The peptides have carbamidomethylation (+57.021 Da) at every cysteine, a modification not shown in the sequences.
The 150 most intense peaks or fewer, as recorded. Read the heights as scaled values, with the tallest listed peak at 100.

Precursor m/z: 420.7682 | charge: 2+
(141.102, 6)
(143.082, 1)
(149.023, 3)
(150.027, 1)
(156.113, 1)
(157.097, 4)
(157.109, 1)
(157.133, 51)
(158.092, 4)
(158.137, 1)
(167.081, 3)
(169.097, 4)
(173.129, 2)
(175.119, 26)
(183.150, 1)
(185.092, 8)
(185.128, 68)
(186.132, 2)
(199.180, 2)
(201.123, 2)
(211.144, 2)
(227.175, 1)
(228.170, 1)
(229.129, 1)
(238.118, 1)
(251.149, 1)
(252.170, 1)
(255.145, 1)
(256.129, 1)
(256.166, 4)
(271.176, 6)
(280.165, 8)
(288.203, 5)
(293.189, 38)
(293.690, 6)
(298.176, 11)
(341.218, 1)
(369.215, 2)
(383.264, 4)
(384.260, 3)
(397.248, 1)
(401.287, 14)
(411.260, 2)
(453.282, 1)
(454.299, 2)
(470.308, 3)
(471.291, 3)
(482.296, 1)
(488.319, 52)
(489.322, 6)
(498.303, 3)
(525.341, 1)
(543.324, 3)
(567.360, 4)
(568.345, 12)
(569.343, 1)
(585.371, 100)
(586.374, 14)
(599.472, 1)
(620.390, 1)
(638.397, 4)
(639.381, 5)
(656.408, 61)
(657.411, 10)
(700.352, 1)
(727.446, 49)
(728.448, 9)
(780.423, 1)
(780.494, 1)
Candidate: LAAPSLLR, probability 0.99
Modifications: none
Elemental formula: C38H69N11O10
Precursor error: -1.2 ppm
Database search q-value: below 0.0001
Interpreted peaks: 175.119 -> y1 | 288.203 -> y2 | 401.287 -> y3 | 488.319 -> y4 | 585.371 -> y5 | 293.189 -> y5++ | 656.408 -> y6 | 727.446 -> y7 | 185.128 -> b2 | 256.166 -> b3 | 157.109 -> y1-H2O | 158.092 -> y1-NH3 | 271.176 -> y2-NH3 | 384.260 -> y3-NH3 | 470.308 -> y4-H2O | 471.291 -> y4-NH3 | 567.360 -> y5-H2O | 568.345 -> y5-NH3 | 638.397 -> y6-H2O | 639.381 -> y6-NH3 | 157.133 -> a2 | 228.170 -> a3 | 141.102 -> int AP-CO | 143.082 -> int AA | 157.097 -> int PS-CO | 167.081 -> int PS-H2O | 169.097 -> int AP | 173.129 -> int SL-CO | 185.092 -> int PS | 199.180 -> int LL-CO | 201.123 -> int SL | 227.175 -> int LL | 238.118 -> int APS-H2O | 256.129 -> int APS | 280.165 -> int PSL-H2O | 298.176 -> int PSL | 369.215 -> int APSL | 411.260 -> int PSLL | 158.137 -> a2 isotope | 186.132 -> b2 isotope | 293.690 -> y5++ isotope | 489.322 -> y4 isotope | 586.374 -> y5 isotope | 657.411 -> y6 isotope | 728.448 -> y7 isotope

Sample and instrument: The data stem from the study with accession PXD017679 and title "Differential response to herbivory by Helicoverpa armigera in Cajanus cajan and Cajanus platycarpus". The origin of the sample is Cajanus cajan. Experimental condition: material: leaf. Proteins were cut into peptides with trypsin. Analysis was carried out on Q Exactive HF.